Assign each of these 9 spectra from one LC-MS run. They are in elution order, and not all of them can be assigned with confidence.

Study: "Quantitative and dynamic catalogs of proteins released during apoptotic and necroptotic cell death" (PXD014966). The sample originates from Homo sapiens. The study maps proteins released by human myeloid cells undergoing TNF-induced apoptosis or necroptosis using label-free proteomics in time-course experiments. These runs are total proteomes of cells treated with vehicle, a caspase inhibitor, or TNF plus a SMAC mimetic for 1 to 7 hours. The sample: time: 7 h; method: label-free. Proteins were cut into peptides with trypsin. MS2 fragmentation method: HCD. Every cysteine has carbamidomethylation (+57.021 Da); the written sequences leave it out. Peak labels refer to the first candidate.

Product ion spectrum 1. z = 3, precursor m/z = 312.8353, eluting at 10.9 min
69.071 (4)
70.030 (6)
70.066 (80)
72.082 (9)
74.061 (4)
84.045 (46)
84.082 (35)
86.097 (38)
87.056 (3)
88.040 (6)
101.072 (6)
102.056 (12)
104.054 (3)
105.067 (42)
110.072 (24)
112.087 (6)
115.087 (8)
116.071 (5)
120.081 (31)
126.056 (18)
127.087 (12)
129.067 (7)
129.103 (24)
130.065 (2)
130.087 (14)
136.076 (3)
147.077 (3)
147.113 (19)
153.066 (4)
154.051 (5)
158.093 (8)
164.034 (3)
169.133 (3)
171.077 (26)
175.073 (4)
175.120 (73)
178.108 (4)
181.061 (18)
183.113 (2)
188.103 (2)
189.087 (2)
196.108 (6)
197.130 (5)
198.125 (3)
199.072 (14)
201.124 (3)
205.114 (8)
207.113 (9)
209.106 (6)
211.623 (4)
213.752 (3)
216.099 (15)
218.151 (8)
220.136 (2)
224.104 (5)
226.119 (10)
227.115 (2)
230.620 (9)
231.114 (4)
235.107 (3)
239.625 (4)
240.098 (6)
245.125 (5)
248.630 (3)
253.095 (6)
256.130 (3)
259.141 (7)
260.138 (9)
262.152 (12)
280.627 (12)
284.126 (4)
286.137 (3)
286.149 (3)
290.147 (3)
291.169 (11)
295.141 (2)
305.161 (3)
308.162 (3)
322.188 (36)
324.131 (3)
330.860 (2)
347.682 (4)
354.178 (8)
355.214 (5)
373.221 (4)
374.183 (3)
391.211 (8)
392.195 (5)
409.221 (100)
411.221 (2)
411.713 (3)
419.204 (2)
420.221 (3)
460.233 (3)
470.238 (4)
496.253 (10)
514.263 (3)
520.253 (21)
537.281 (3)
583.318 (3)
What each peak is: 147.11 is y1, 74.06 is y1 2+, 218.15 is y2, 355.21 is y3, 178.11 is y3 2+, 470.24 is y4, 583.32 is y5, 420.22 is y7 2+, 226.12 is b2, 354.18 is b3, 129.10 is y1-H2O, 130.09 is y1-NH3, 201.12 is y2-NH3, 347.68 is y6-NH3 2+, 411.22 is y7-H2O 2+, 411.71 is y7-NH3 2+, 198.13 is a2, 324.13 is DHA internal, 70.07 is Imm-P, 84.05 is Imm-Q-NH3, 84.08 is Imm-K-NH3, 86.10 is Imm-L/I, 88.04 is Imm-D, 101.07 is Imm-Q, 110.07 is Imm-H
Leading candidate: PQQIDHAK (80%)

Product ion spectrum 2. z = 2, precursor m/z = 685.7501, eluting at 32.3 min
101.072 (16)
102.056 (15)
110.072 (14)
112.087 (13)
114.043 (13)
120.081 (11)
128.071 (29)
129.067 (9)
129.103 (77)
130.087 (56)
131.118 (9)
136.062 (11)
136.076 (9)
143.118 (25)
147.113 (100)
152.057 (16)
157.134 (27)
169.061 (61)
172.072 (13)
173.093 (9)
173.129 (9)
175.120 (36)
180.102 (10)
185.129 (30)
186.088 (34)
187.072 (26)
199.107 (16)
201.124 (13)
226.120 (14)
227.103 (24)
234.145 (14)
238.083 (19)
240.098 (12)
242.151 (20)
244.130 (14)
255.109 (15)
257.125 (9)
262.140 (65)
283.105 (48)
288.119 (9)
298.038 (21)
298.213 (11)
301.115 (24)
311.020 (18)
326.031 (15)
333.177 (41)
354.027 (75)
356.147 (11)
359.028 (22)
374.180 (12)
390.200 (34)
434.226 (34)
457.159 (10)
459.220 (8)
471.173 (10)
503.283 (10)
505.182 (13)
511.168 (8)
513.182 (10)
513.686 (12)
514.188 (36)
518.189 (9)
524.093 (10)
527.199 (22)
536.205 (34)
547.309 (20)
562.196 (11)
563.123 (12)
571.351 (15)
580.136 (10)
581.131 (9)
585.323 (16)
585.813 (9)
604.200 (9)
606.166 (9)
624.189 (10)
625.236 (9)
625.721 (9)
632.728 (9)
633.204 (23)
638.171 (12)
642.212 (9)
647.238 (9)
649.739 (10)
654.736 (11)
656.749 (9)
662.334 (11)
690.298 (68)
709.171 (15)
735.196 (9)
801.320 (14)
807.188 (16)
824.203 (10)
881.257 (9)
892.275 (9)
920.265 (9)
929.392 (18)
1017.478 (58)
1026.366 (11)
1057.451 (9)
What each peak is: 147.11 is y1, 262.14 is y2, 333.18 is y3, 434.23 is y4, 547.31 is y5, 662.33 is y6, 1017.48 is y9, 354.03 is b3, 709.17 is b6, 129.10 is y1-H2O, 130.09 is y1-NH3, 244.13 is y2-H2O, 326.03 is a3, 288.12 is TAD internal, 356.15 is PEE internal, 471.17 is PEED internal, 102.06 is Imm-E
Leading candidate: EGNPEEDLTADK + an iron(III) ion in place of three protons (+52.911 Da) (site open) (90%)

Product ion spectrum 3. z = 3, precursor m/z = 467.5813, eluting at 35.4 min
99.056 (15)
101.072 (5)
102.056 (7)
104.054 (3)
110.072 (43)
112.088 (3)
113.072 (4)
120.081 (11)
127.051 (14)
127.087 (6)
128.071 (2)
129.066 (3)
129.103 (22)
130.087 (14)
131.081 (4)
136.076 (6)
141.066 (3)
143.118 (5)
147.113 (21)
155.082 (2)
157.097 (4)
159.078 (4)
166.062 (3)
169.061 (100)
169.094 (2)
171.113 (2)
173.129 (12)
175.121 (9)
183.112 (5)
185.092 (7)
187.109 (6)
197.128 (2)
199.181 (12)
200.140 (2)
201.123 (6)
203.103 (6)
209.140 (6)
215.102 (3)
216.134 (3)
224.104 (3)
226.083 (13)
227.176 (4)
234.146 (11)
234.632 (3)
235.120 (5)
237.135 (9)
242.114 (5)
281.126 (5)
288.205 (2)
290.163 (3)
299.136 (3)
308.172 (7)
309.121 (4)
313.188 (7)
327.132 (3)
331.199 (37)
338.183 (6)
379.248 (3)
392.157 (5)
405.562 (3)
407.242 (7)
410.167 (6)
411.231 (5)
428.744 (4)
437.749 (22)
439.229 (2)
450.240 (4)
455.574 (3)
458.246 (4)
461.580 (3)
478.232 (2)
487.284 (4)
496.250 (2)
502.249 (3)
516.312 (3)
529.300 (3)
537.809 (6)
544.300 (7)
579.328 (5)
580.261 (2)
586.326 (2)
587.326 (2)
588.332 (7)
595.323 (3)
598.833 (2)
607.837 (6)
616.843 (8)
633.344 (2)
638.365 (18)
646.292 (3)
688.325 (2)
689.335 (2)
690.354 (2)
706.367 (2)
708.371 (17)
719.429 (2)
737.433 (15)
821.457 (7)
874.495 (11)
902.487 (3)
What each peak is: 147.11 is y1, 234.15 is y2, 331.20 is y3, 234.63 is y4 2+, 638.37 is y6, 737.43 is y7, 874.50 is y8, 437.75 is y8 2+, 487.28 is y9 2+, 537.81 is y10 2+, 588.33 is y11 2+, 616.84 is y12 2+, 169.06 is b2, 226.08 is b3, 327.13 is b4, 129.10 is y1-H2O, 130.09 is y1-NH3, 216.13 is y2-H2O, 313.19 is y3-H2O, 157.10 is y3-H2O 2+, 719.43 is y7-H2O, 428.74 is y8-H2O 2+, 529.30 is y10-NH3 2+, 579.33 is y11-H2O 2+, 607.84 is y12-H2O 2+, 309.12 is b4-H2O, 410.17 is b5-H2O, 646.29 is b7-H2O, 141.07 is a2, 299.14 is a4, 461.58 is precursor-H2O 3+, 131.08 is GT-CO internal, 143.12 is GI-CO internal, 159.08 is GT internal, 171.11 is GI internal, 173.13 is TV-CO internal, 183.11 is TV-H2O internal, 185.09 is PS internal, 201.12 is TV internal, 203.10 is TT internal, 209.14 is VH-CO internal, 235.12 is HP internal, 237.14 is VH internal, 308.17 is GIH internal, 338.18 is TVH internal, 407.24 is HVGI internal, 439.23 is TTVH internal, 110.07 is Imm-H
Leading candidate: AN[Ammonia-loss]GTTVHVGIHPSK (75%)

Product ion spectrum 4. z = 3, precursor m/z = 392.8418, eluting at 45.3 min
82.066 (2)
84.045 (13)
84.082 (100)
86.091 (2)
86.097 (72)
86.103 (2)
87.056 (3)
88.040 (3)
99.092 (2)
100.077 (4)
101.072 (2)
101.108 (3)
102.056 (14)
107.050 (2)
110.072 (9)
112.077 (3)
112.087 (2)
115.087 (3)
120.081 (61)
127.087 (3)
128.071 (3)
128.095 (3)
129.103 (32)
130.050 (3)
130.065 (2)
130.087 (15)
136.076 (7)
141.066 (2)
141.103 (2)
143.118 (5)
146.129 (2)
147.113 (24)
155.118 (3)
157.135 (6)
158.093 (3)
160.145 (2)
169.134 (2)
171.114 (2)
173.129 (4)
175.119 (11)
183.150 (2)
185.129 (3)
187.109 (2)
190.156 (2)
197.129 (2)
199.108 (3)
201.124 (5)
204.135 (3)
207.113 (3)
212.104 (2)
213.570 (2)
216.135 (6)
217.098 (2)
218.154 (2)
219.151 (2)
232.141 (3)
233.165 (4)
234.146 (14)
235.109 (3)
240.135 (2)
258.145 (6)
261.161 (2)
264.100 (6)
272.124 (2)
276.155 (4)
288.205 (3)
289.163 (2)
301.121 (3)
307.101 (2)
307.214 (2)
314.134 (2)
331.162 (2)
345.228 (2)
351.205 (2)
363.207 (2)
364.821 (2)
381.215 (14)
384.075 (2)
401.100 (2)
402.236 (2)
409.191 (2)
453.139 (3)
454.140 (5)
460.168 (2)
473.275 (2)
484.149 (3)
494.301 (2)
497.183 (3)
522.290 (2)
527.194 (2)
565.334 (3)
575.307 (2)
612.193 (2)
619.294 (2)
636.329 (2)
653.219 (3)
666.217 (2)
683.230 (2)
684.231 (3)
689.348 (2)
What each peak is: 147.11 is y1, 234.15 is y2, 381.22 is y3, 494.30 is y4, 565.33 is y5, 216.14 is b2, 384.08 is b3, 612.19 is b5, 683.23 is b6, 129.10 is y1-H2O, 130.09 is y1-NH3, 363.21 is y3-H2O, 199.11 is b2-NH3, 101.11 is a1, 84.05 is Imm-E-H2O, 84.08 is Imm-K-NH3, 86.10 is Imm-L/I, 102.06 is Imm-E, 120.08 is Imm-F
Leading candidate: KSDVEAIFSK + an iron(III) ion in place of three protons (+52.911 Da) (site open) (90%)

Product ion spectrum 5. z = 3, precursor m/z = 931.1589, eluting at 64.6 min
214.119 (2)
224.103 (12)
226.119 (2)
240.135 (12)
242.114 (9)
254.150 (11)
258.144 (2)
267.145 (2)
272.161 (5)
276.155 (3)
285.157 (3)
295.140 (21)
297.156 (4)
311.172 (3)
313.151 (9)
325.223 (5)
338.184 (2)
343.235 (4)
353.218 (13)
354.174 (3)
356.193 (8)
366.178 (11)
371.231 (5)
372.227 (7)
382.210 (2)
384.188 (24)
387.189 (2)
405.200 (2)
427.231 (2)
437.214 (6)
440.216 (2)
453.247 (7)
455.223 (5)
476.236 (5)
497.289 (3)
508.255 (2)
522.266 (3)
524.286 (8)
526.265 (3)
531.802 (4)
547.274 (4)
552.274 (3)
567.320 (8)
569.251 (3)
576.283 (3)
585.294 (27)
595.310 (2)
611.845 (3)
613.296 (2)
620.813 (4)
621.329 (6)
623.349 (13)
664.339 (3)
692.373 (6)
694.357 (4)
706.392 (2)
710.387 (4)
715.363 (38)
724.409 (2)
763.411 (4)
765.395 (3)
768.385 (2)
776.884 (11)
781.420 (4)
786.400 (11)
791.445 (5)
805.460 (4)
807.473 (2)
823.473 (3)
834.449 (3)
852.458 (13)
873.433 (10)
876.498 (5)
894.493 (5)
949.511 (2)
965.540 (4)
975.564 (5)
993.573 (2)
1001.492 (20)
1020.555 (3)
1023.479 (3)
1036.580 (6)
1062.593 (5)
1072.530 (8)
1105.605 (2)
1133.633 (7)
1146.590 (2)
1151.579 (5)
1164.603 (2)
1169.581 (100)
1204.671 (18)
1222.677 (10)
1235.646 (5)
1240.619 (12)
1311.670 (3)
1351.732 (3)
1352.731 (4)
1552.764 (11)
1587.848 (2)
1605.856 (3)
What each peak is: nothing assigned
Leading candidate: unidentified

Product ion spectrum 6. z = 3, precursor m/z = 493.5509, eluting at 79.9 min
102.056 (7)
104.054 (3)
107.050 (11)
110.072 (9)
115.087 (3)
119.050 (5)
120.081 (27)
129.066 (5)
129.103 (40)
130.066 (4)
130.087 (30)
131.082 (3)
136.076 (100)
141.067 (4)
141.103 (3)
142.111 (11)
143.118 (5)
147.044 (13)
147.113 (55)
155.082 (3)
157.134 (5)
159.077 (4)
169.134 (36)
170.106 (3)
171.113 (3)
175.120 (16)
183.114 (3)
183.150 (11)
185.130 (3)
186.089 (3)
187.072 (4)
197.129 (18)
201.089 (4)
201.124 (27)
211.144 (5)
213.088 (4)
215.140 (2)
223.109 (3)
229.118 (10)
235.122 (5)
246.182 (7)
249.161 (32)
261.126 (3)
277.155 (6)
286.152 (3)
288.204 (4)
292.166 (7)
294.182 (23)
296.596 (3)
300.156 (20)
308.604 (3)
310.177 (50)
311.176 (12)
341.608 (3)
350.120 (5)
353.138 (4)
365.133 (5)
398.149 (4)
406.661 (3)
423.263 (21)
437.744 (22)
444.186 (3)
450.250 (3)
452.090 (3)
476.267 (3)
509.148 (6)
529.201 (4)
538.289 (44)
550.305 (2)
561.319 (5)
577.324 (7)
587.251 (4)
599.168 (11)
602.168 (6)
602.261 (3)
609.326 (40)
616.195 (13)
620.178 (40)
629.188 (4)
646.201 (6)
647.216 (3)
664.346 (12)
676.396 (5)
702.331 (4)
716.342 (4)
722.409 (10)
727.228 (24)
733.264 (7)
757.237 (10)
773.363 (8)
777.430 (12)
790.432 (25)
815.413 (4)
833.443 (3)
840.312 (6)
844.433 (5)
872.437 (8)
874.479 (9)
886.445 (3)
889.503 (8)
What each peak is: 147.11 is y1, 310.18 is y2, 423.26 is y3, 538.29 is y4, 609.33 is y5, 722.41 is y6, 277.16 is b2, 757.24 is b6, 129.10 is y1-H2O, 130.09 is y1-NH3, 292.17 is y2-H2O, 833.44 is y7-NH3, 249.16 is a2, 300.16 is LAD internal, 136.08 is Imm-Y
Leading candidate: YISPDQLADLYK, carrying an iron(III) ion in place of three protons (+52.911 Da) at an undetermined site (90%)

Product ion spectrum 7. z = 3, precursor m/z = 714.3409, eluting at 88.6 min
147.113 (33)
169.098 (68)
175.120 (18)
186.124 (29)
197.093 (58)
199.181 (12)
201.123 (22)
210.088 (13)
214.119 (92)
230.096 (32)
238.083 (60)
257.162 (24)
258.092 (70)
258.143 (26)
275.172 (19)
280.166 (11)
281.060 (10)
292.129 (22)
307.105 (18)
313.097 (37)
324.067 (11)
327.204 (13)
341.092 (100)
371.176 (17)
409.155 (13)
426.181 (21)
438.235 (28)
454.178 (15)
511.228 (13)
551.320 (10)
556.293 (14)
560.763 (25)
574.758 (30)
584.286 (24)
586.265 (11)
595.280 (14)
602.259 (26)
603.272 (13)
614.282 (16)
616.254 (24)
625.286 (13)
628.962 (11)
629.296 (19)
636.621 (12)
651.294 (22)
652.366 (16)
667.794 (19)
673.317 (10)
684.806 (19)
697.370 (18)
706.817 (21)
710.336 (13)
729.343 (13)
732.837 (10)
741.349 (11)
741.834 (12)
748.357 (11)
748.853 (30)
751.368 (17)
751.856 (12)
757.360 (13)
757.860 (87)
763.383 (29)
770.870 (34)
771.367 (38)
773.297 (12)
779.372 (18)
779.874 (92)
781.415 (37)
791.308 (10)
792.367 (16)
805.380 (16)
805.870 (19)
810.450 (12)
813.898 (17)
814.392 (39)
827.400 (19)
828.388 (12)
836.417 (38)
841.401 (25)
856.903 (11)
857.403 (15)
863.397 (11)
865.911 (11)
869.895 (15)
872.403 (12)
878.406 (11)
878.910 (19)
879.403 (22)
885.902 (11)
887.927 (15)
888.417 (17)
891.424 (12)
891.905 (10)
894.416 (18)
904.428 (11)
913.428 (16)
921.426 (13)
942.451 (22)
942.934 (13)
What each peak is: 147.11 is y1, 275.17 is y2, 438.24 is y3, 551.32 is y4, 652.37 is y5, 779.37 is y13 2+, 214.12 is b2, 584.29 is b5, 257.16 is y2-H2O, 258.14 is y2-NH3, 409.16 is y6-NH3 2+, 827.40 is y14-NH3 2+, 197.09 is b2-NH3, 454.18 is b4-NH3, 186.12 is a2, 556.29 is a5
Leading candidate: VNPCIGGVILFHETLYQK and an iron(III) ion in place of three protons (+52.911 Da), position not fixed by the fragments (40%)

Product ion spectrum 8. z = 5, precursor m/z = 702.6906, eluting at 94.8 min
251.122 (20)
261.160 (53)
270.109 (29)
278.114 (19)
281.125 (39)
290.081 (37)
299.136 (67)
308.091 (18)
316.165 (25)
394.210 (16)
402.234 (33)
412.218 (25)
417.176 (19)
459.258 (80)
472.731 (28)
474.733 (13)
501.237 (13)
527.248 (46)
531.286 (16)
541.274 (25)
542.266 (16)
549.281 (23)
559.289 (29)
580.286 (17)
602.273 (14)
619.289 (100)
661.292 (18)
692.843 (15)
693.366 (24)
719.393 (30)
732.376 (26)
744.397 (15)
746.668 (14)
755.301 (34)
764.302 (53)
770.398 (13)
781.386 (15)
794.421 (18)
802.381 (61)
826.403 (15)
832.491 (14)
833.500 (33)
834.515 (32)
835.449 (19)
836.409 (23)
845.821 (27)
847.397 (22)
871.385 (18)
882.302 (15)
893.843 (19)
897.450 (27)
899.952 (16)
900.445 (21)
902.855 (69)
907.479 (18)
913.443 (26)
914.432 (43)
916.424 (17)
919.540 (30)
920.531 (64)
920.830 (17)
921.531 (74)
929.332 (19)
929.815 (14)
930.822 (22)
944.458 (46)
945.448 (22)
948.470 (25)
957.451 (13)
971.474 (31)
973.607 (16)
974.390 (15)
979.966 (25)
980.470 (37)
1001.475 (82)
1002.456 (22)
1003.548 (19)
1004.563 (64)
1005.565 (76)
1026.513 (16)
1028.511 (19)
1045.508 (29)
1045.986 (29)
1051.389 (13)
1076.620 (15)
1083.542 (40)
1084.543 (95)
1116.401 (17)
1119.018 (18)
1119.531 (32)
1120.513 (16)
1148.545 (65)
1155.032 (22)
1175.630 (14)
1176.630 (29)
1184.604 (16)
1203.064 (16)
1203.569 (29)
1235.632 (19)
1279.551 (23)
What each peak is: 402.23 is y4, 459.26 is y5, 619.29 is y6, 732.38 is y7, 847.40 is y8, 944.46 is y9, 472.73 is y9 2+, 1001.48 is y10, 501.24 is y10 2+, 1148.55 is y11, 261.16 is b2, 559.29 is b5, 755.30 is b13 2+, 920.83 is b16 2+, 541.27 is b5-H2O, 542.27 is b5-NH3, 897.45 is b8-H2O, 270.11 is GPD internal, 281.13 is PNS-H2O internal, 299.14 is PNS internal, 412.22 is PNSL internal, 417.18 is FGPD internal, 527.25 is PNSLD internal
Leading candidate: LFPNSLDQTDMHGDSEYNIMFGPDICGPGTK with an iron(III) ion in place of three protons (+52.911 Da); the site is not settled (40%)

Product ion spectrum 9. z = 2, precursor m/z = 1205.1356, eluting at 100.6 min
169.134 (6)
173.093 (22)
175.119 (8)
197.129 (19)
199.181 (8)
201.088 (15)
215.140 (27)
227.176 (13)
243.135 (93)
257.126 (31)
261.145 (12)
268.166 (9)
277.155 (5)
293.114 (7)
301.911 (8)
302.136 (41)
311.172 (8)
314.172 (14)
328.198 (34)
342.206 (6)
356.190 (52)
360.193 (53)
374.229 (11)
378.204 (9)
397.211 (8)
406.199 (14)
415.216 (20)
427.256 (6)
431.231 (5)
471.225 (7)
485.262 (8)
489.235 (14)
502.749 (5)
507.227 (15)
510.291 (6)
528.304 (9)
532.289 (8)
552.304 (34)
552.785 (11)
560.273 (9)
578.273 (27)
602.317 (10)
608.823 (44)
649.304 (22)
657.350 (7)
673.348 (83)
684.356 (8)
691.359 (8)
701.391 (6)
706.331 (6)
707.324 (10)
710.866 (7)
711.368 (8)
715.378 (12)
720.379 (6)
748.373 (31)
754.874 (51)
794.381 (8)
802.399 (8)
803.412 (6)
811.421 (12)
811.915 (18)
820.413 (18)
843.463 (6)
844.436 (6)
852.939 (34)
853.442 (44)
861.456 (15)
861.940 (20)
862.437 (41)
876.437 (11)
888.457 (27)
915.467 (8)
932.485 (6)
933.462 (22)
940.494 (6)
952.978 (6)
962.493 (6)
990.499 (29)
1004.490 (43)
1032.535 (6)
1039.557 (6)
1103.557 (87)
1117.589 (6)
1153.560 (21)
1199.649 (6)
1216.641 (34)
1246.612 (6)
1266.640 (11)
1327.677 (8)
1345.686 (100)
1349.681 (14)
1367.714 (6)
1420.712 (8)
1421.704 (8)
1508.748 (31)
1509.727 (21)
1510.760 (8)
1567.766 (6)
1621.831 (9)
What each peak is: 261.15 is y2, 374.23 is y3, 356.19 is b5, 715.38 is b8, 1004.49 is b11, 1103.56 is b12, 1216.64 is b13, 1345.69 is b14, 1508.75 is b15, 1621.83 is b16, 243.14 is y2-H2O, 940.49 is b11-CH4SO, 1039.56 is b12-CH4SO, 1327.68 is b14-H2O, 328.20 is a5, 257.13 is GAGA internal, 268.17 is APV internal, 302.14 is TAE internal, 314.17 is AEI internal, 342.21 is VLE internal, 360.19 is PVY internal, 378.20 is YLT internal, 406.20 is LEY internal, 415.22 is LTAE internal, 427.26 is AEIL internal, 431.23 is APVY internal, 485.26 is EILE internal, 507.23 is PVYM[Oxidation] internal, 649.30 is PVYM[Oxidation]AA internal
Leading candidate: VGAGAPVYM[Oxidation]AAVLEYLTAEILEL (99%)
Bonds covered: 10 of 22